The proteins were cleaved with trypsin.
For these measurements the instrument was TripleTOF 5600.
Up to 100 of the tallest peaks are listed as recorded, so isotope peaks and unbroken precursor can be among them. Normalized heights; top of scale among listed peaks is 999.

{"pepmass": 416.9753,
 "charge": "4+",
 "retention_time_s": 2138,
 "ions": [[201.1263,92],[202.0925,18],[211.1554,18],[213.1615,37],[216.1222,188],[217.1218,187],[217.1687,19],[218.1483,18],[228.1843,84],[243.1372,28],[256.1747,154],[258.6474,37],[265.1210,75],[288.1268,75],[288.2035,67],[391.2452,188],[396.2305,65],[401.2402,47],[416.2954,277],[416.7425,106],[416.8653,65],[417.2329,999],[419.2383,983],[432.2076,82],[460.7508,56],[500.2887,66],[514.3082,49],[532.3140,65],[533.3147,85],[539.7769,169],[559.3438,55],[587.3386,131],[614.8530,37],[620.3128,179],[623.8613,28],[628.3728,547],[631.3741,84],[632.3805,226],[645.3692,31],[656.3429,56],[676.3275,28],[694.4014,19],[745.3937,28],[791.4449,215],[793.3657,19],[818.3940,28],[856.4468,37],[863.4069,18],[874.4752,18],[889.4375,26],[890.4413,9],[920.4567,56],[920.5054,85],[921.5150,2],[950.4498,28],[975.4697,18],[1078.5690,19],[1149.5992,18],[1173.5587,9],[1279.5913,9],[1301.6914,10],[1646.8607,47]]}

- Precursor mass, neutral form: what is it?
  Computed: 1663.872 Da. Method: (m/z − 1.00728) × 4.

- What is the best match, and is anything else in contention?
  {"RVYPASAEYPDLRK": "99%"}

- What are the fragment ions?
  [(628.3728, "y(5)"), (791.4449, "y(6)"), (396.2305, "y(6)++"), (460.7508, "y(7)++"), (1078.5690, "y(9)"), (539.7769, "y(9)++"), (1149.5992, "y(10)"), (256.1747, "b(2)"), (419.2383, "b(3)"), (258.6474, "b(4)++"), (587.3386, "b(5)"), (745.3937, "b(7)"), (514.3082, "y(4)-NH3"), (656.3429, "b(6)-H2O"), (856.4468, "b(8)-H2O"), (228.1843, "a(2)"), (391.2452, "a(3)")]

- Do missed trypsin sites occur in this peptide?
  2 (after R1 and R13).

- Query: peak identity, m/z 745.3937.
  The ion at m/z 745.3937 is b(7), corresponding to the first 7 residues (RVYPASA), charge 1+.

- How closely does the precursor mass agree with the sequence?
  That is an error of +2.3 ppm, since the calculated m/z is 416.9743.